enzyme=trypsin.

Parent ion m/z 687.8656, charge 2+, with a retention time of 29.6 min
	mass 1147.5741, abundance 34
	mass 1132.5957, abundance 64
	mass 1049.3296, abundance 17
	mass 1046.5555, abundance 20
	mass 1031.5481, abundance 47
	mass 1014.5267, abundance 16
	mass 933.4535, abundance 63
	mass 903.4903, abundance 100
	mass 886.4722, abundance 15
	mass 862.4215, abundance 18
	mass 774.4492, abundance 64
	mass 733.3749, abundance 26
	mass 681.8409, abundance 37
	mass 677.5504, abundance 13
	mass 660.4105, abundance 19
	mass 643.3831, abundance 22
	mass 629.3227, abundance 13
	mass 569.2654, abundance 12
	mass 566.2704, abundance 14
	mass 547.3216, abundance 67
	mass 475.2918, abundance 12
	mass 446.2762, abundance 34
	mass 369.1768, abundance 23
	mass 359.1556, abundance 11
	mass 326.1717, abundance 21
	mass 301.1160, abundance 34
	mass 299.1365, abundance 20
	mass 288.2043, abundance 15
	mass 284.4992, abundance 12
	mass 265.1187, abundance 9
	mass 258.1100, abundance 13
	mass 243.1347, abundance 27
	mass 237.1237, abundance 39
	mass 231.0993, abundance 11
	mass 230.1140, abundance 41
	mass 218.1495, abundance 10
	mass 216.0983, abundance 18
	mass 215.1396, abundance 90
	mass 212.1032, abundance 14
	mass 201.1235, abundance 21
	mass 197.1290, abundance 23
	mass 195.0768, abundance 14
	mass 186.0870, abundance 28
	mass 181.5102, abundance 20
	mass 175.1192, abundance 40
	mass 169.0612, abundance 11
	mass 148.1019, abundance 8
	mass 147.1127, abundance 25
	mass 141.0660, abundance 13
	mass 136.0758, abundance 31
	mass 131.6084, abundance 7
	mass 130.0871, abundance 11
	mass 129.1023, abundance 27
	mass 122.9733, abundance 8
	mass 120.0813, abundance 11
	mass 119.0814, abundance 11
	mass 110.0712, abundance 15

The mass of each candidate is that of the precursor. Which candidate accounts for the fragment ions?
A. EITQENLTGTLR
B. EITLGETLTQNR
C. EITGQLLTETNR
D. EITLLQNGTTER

Candidate A.

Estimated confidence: very strong
Assigned peaks:
m/z 175.12: y1
m/z 212.10: internal-TQ-H2O
m/z 215.14: a2
m/z 230.11: internal-TQ
m/z 243.13: b2
m/z 258.11: internal-QE
m/z 288.20: y2
m/z 326.17: b3-H2O
m/z 359.16: internal-TQE
m/z 446.28: y4
m/z 547.32: y5
m/z 643.38: y6-NH3
m/z 660.41: y6
m/z 774.45: y7
m/z 886.47: y8-NH3
m/z 903.49: y8
m/z 1014.53: y9-NH3
m/z 1031.55: y9
m/z 1132.60: y10